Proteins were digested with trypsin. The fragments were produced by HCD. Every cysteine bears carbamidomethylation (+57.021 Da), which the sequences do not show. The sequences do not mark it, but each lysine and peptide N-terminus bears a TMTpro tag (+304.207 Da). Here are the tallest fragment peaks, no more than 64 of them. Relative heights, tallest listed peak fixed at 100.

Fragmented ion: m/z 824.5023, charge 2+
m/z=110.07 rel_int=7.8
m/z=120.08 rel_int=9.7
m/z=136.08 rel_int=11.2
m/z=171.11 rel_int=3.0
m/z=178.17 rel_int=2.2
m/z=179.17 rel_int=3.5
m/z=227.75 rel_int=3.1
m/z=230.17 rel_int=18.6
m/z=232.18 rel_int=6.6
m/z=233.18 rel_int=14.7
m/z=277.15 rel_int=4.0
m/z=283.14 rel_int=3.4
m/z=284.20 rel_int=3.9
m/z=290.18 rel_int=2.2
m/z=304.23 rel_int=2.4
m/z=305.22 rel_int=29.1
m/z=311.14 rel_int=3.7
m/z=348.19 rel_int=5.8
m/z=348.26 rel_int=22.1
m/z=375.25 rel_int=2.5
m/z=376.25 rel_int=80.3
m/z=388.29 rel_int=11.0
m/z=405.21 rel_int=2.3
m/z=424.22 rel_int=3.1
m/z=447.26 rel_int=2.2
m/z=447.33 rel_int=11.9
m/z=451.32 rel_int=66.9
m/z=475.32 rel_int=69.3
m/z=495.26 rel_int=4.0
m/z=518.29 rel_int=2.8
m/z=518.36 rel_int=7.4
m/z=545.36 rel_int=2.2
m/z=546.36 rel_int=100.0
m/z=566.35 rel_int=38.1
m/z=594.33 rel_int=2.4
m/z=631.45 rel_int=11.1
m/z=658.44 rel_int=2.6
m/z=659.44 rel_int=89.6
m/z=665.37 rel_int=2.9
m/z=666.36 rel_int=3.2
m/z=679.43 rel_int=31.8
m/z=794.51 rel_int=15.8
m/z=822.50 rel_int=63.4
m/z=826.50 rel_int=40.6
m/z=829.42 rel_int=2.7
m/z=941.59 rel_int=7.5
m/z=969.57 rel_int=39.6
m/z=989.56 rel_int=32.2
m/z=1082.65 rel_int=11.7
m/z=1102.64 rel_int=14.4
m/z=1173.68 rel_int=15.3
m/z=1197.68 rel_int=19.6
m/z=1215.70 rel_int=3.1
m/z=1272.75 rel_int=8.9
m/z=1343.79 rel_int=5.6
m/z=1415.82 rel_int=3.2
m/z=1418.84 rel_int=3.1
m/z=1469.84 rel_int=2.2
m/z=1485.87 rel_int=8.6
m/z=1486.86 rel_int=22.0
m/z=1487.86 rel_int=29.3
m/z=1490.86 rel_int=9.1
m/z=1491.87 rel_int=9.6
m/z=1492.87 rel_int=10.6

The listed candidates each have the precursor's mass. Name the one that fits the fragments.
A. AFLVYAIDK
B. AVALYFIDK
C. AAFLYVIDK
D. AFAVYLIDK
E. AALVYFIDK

B
Matching the b and y ions to the spectrum gives 8 for A, 16 for B, 8 for C, 8 for D and 12 for E.

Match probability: 99%
Peak assignments:
120.08,immonium F
136.08,immonium Y
171.11,int. VA
277.15,int. LY
283.14,int. YF-CO
284.20,int. VAL
305.22,whole tag
311.14,int. YF
348.19,int. ALY
348.26,a1
376.25,b1
424.22,int. LYF
447.26,int. VALY
447.33,a2
451.32,y1
475.32,b2
495.26,int. ALYF
518.36,a3
546.36,b3
566.35,y2
631.45,a4
659.44,b4
679.43,y3
794.51,a5
822.50,b5
826.50,y4
969.57,b6
989.56,y5
1082.65,b7
1102.64,y6
1173.68,y7
1197.68,b8
1272.75,y8